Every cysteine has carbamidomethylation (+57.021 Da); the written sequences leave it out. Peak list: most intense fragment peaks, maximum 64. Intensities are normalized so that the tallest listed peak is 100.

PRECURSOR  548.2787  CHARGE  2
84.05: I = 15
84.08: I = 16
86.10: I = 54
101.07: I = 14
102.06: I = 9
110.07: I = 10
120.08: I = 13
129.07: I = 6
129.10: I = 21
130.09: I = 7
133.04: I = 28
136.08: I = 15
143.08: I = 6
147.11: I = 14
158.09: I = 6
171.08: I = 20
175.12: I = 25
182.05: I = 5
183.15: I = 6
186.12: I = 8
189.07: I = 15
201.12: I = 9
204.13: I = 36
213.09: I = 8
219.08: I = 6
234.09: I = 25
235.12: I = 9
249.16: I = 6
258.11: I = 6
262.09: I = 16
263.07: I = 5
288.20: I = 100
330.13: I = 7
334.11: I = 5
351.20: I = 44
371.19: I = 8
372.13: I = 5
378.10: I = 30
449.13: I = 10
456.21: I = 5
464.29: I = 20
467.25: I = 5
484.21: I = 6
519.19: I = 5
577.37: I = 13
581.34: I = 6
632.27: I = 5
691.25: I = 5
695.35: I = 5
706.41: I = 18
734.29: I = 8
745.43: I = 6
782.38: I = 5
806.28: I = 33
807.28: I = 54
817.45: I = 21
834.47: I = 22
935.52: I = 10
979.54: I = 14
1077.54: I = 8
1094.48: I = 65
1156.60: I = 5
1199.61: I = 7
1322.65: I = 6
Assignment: CTQELLFGK (99%)
Chemical formula: C48H78N12O15S; Theoretical neutral mass: 1094.5430 Da; Matched intensity: 45%; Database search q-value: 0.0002; Measured neutral mass: 1094.543 Da; Stretches of unproven order: none
Matched peaks:
imm(L/I): 86.10
y3: 351.20
y2: 204.13
a1: 133.04
a2: 234.09
y7: 834.47
y1-H2O: 129.10
y7-NH3: 817.45
y4: 464.29
y6: 706.41
b2: 262.09
imm(K-NH3): 84.08
imm(E-H2O): 84.05
y1: 147.11
imm(Q): 101.07
y5: 577.37
imm(F): 120.08
y8: 935.52
imm(E): 102.06
internal-QEL: 371.19
y2-H2O: 186.12
y1-NH3: 130.09
b4: 519.19
b3-H2O: 372.13
b5: 632.27

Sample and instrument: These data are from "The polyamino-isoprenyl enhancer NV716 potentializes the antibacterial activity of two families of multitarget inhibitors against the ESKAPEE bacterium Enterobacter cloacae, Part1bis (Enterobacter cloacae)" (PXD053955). The sample material stems from Enterobacter cloacae. Sample details: strain: ATCC 23355; material: cell lysate; extract: streptavidin enrichment of click-labelled proteins. Enzymatic digestion was performed using trypsin. Instrument used: Q Exactive Plus. The peak lists were processed by MaxQuant, which moves fragments of known charge to their 1+ m/z.